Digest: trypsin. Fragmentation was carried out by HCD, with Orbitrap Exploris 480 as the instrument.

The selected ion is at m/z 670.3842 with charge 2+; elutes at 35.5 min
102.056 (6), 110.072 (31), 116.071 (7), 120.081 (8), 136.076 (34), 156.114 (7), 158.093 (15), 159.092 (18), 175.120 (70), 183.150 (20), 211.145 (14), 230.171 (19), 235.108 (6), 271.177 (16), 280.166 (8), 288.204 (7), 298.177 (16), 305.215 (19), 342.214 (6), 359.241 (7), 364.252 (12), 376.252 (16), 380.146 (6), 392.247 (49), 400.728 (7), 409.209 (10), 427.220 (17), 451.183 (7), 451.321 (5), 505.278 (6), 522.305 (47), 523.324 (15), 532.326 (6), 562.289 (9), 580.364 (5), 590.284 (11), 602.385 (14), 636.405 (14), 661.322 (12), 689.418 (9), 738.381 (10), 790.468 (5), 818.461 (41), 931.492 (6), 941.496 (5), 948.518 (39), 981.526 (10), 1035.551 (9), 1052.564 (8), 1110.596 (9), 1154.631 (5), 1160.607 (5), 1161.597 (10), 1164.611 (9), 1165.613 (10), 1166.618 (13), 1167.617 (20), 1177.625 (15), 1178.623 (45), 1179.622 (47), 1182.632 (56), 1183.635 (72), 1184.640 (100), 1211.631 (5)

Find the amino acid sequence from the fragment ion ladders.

The precursor, m/z 670.3842 with charge state 2+, has neutral mass 1338.754 Da.

y series read C-terminus first; origin at water plus a proton (19.018):
y1 175.120: +156.102 = R
y2 288.204: +113.084 = L/I
y3 359.241: +71.037 = A
y4 522.305: +163.064 = Y
y6 738.381: +216.076 = a gap that could be C + L/I, or D + T, or E + S
y8 948.518: +210.137 = a gap that could be L/I + P
Step from the final y ion to the whole peptide (MH+): 391.24 = S with the terminal +304.21

We read the b series from the N-terminus, starting from a proton (1.007):
b1 392.247: +391.240 = S with the terminal +304.21
b3 602.385: +210.138 = a gap that could be L/I + P
b4 689.418: +87.033 = S
b5 818.461: +129.043 = E
b6 981.526: +163.065 = Y
b7 1052.564: +71.038 = A
From the final b ion to the full peptide (MH+, water subtracted): 269.19 = a gap that could be L/I + R

So far the sequence reads [+304.2071]-S[210.138]SEYALR, with masses in place of the unread parts. L is written for L/I.

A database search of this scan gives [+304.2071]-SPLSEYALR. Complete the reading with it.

The gap of 210.138 is PL, calculated 210.137.
The whole peptide comes to 1338.747 Da, against 1338.754 measured.

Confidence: near certain
Ion assignments: 102.056 E immonium, 136.076 Y immonium, 158.093 y(1)-NH3, 175.120 y(1), 271.177 y(2)-NH3, 280.166 int PLS-H2O, 288.204 y(2), 298.177 int PLS, 305.215 intact tag, 342.214 y(3)-NH3, 359.241 y(3), 364.252 a(1), 380.146 int SEY, 392.247 b(1), 427.220 int PLSE, 451.183 int SEYA, 505.278 y(4)-NH3, 522.305 y(4), 590.284 int PLSEY, 602.385 b(3), 661.322 int PLSEYA, 689.418 b(4), 738.381 y(6), 790.468 a(5), 818.461 b(5), 931.492 y(8)-NH3, 948.518 y(8), 981.526 b(6), 1052.564 b(7)